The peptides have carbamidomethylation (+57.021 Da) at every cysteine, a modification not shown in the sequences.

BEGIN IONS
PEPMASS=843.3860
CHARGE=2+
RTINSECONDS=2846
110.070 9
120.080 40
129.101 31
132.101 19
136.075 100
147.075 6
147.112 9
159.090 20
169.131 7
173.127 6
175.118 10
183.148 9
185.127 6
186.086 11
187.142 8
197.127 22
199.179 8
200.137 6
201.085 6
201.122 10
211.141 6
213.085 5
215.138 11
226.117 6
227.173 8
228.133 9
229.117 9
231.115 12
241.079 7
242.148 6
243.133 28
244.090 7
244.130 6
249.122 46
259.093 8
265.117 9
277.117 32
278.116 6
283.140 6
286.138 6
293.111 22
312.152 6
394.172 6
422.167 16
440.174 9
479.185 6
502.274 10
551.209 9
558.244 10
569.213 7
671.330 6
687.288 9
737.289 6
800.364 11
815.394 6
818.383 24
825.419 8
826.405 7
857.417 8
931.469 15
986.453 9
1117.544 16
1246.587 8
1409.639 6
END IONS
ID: EFYEWLKDGQEEI - secure
Chemical formula: C78H108N16O26
Calculated mass: 1684.7621 Da
Cleavages seen: 6 of 12
Order taken from the database: E1-F2, K7-E12
Fragment matches:
- y1, 132.10
- y7, 818.38
- y8, 931.47
- y9, 1117.54
- y10, 1246.59
- y11, 1409.64
- b2, 277.12
- b3, 440.17
- b4, 569.21
- y2-H2O, 243.13
- y5-NH3, 558.24
- y7-H2O, 800.36
- b3-H2O, 422.17
- b4-H2O, 551.21
- b5-H2O, 737.29
- a2, 249.12
- int GQ, 186.09
- int YE-CO, 265.12
- int YE, 293.11
- int YEW, 479.19
- Imm-F, 120.08
- Imm-Y, 136.08
- Imm-W, 159.09

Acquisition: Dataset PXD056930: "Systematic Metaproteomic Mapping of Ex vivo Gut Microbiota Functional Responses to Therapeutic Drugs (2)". Conditions of this sample: organism: human gut metagenome; material: feces (ex vivo cultured gut microbiota). Digestion: trypsin. Measured on Orbitrap Exploris 480 (HCD).